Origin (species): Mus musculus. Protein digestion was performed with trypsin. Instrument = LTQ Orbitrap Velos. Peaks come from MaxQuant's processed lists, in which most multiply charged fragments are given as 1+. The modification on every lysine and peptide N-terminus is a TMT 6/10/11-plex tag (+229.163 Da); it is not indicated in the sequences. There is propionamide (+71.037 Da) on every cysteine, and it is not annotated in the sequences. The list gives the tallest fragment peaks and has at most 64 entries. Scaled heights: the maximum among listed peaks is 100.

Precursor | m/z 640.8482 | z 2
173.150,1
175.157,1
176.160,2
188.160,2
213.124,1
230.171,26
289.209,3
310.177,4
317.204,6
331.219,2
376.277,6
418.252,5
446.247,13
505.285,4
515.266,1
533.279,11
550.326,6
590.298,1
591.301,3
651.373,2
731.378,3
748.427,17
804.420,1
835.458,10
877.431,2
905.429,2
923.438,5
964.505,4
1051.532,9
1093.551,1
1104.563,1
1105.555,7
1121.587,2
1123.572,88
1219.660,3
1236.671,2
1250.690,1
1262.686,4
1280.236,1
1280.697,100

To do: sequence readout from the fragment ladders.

With a charge of 2+, the precursor at m/z 640.8482 amounts to 1279.682 Da as a neutral molecule.

From the C-terminus, the y series, with water plus one proton (19.018) as its origin:
y1 376.277: +357.259 = K(+229.16)
y2 550.326: +174.049 = C(+71.04)
y3 651.373: +101.047 = T
y4 748.427: +97.054 = P
y5 835.458: +87.031 = S
y6 964.505: +129.047 = E
How far from the last y ion to MH+? 316.18 = S with the terminal +229.16

Reading from the N-terminal end, the b series starts at a proton (1.007):
b1 317.204: +316.197 = S with the terminal +229.16
b2 446.247: +129.043 = E
b3 533.279: +87.032 = S
b5 731.378: +198.099 = a gap that could be P + T
b6 905.429: +174.051 = C(+71.04)
Interval from the last b ion to the full peptide (MH+ less H2O): 357.25 = K(+229.16)

The sequence assigned to this spectrum is SESPTCK, and its computed mass is 1279.685 Da.

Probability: 0.99
Peak assignments: 230.17 is cleaved tag, 289.21 is a1, 317.20 is b1, 376.28 is y1, 418.25 is a2, 446.25 is b2, 505.29 is a3, 515.27 is b3-H2O, 533.28 is b3, 550.33 is y2, 651.37 is y3, 731.38 is b5, 748.43 is y4, 835.46 is y5, 877.43 is a6, 905.43 is b6, 964.51 is y6, 1280.70 is precursor